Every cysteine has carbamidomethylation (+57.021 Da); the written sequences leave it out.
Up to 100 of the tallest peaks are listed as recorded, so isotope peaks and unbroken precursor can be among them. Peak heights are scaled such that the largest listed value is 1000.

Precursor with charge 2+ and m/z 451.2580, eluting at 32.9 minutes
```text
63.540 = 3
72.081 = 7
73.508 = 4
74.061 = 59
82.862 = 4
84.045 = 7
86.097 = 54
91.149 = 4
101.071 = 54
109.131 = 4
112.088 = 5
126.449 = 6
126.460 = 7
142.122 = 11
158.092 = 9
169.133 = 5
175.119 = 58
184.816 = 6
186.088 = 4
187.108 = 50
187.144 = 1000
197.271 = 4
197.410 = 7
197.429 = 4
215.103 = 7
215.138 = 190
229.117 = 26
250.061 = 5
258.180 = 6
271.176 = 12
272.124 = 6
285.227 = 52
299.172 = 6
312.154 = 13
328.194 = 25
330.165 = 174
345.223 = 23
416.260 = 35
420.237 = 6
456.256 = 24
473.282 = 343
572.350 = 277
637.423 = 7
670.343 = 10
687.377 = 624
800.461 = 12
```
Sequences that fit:
1) TLDVGAGLR	99%
Formula: C38H68N12O13
Calculated monoisotopic mass: 900.5029 Da
Share of listed intensity explained: 93%
Source protein: AMP-dependent synthetase/ligase domain-containing protein (SMACR_01764, A0A8S9A0U6)
Location: 133-141
Taxon: Sordaria macrospora
Observed mass: 900.501 Da
Order not fixed by the main ion series: G7-L8
Peak assignments: 175.119 y(1) +R, 345.223 y(3) +GL, 416.260 y(4) +A, 473.282 y(5) +G, 572.350 y(6) +V, 687.377 y(7) +D, 800.461 y(8) +L, 215.138 b(2) +TL, 330.165 b(3) +D, 158.092 y(1)-NH3, 271.176 y(2)-NH3, 328.194 y(3)-NH3, 456.256 y(5)-NH3, 312.154 b(3)-H2O, 74.061 a(1), 187.144 a(2), 186.088 internal GAG, 187.108 internal DV-CO, 215.103 internal DV, 229.117 internal LD, 272.124 internal DVG, 299.172 internal GAGL, 72.081 Imm-V, 86.097 Imm-L/I, 112.088 Imm-R-NH3

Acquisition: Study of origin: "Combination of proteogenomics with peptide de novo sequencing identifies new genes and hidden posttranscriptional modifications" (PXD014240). The sample under study is from Sordaria macrospora. Recorded for this sample: strain: R19027 (wild type); genotype: wild type; genome: PRJNA391581; material: mycelium; time: 7 days; medium: BMM liquid medium; method: trypsin digestion, pH 8. Protease for the digest: trypsin.